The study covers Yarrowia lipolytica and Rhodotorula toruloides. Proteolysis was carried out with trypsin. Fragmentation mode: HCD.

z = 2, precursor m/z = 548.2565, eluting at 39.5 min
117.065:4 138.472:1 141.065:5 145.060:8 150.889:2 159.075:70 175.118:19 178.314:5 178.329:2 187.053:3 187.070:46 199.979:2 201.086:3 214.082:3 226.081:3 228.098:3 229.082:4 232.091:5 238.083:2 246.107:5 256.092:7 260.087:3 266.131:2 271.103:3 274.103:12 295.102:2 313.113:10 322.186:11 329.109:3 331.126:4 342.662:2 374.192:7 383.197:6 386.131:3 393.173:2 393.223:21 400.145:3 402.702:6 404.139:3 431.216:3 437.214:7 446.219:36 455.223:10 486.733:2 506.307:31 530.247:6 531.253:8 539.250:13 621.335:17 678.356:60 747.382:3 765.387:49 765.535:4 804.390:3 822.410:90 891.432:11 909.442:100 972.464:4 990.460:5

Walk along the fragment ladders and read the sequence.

The precursor is at m/z 548.2565, its charge is 2+, and its neutral mass is 1094.498 Da.

y ions, from the C-terminus, starting at water plus a proton (19.018):
y1 175.118: +156.100 = R
y2 322.186: +147.068 = F
y3 393.223: +71.037 = A
y4 506.307: +113.084 = L/I
y5 621.335: +115.028 = D
y6 678.356: +57.021 = G
y7 765.387: +87.031 = S
y8 822.410: +57.023 = G
y9 909.442: +87.032 = S
The gap from the last y ion to the whole peptide (MH+) is 186.06, which corresponds to tentatively W, or A + D, or E + G, order unknown

The b ions, taken from the N-terminus, build up from a proton (1.007):
b ion 187.070: +186.063 = tentatively W, or A + D, or E + G, order unknown
b ion 274.103: +87.033 = S
b ion 331.126: +57.023 = G

Sequence with mass gaps: <186.063>SGSGDLAFR. L stands for leucine or isoleucine, which have the same mass.

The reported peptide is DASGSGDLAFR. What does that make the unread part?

186.063 Da is DA, whose residues add up to 186.064.
The whole peptide comes to 1094.499 Da, against 1094.498 measured.

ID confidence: 99%
Annotation:
m/z 117.07: SG-CO internal
m/z 145.06: SG internal
m/z 159.08: a2
m/z 175.12: y1
m/z 187.07: b2
m/z 214.08: SGS-H2O internal
m/z 232.09: SGS internal
m/z 246.11: a3
m/z 256.09: b3-H2O
m/z 260.09: SGD internal
m/z 274.10: b3
m/z 313.11: b4-H2O
m/z 322.19: y2
m/z 331.13: b4
m/z 374.19: y7-H2O^2
m/z 383.20: y7^2
m/z 393.22: y3
m/z 400.15: b5-H2O
m/z 402.70: y8-H2O^2
m/z 446.22: y9-H2O^2
m/z 455.22: y9^2
m/z 506.31: y4
m/z 539.25: p-H2O^2
m/z 621.34: y5
m/z 678.36: y6
m/z 747.38: y7-H2O
m/z 765.39: y7
m/z 822.41: y8
m/z 891.43: y9-H2O
m/z 909.44: y9